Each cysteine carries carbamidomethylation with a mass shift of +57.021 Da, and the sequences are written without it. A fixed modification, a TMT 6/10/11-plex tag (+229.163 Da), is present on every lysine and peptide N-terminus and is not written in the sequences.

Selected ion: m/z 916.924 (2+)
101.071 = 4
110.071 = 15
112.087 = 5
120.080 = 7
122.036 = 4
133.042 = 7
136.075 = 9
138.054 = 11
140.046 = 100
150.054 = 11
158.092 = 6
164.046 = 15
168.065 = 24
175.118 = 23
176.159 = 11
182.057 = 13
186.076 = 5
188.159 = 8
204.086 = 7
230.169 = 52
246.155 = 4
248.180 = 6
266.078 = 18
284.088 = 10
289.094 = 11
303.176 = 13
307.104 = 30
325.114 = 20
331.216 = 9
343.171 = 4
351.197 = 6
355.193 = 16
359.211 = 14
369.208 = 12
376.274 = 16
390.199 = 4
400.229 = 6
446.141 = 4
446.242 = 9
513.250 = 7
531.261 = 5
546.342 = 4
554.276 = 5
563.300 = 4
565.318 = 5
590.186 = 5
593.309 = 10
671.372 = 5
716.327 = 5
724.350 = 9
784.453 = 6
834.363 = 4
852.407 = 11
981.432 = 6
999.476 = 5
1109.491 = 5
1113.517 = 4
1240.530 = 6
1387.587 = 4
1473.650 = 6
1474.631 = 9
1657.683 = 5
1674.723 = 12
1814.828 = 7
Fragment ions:
175.118,y1+
246.155,y2+
834.363,y8+
981.432,y9+
1109.491,y10+
1240.530,y11+
1387.587,y12+
1474.631,y13+
359.211,b1+
446.242,b2+
593.309,b3+
724.350,b4+
852.407,b5+
999.476,b6+
1113.517,b7+
1473.650,b11+
158.092,y1-NH3+
343.171,y3-NH3+
331.216,a1+
565.318,a3+
101.071,Imm-Q
112.087,Imm-R-NH3
120.080,Imm-F
230.169,intact tag
Likeliest peptide: ESFMQFNSSADNAR
Confidence: 99%
Mods: only the fixed ones; Molecular formula: C74[13C]4H118N21[15N]O27S; Matched intensity: 32%; Bond coverage: 10 of 13; From protein: Uncharacterized protein (NEMVEDRAFT_v1g105385, A7S5D2); Neutral mass: 1831.833 Da; Order not shown by the fragments: S8-D11

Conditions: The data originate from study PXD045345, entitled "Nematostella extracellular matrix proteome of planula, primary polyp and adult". Species of origin: Nematostella vectensis. Conditions of this sample: material: decellularized mesoglea (extracellular matrix). Enzyme: trypsin. Instrument for these spectra: Q Exactive.